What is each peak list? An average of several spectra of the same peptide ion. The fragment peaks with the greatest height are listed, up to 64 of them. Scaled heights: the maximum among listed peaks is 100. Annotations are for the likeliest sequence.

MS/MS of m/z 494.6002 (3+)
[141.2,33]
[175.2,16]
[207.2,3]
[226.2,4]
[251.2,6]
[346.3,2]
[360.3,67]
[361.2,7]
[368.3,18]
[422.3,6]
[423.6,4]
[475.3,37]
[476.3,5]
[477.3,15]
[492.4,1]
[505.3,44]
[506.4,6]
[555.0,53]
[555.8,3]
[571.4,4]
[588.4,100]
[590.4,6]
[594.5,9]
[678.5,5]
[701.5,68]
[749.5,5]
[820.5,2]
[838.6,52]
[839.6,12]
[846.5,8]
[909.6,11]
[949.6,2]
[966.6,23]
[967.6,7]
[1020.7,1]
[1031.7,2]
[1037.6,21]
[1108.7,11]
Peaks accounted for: 175.2 -> y1 +R, 360.3 -> y3 +AN, 475.3 -> y4 +D, 588.4 -> y5 +L, 701.5 -> y6 +I, 838.6 -> y7 +H, 909.6 -> y8 +A, 966.6 -> y9 +G, 1037.6 -> y10 +A, 1108.7 -> y11 +A, 555.0 -> y11++, 571.4 -> y5-NH3, 594.5 -> y12-H2O++, 346.3 -> a3, 361.2 -> y3 isotope, 476.3 -> y4 isotope, 839.6 -> y7 isotope, 967.6 -> y9 isotope
Rank 1: YIPAAGAHILDANR
P(correct): 99%
Lower-ranked matches: none
Modified residues: none | Intensity explained: 74% | Residues whose order the peaks leave open: Y1-P3, A12-N13

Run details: The biological source of the sample is Zea mays. Fragmentation technique: HCD. Fragment tolerance: 0.5 m/z.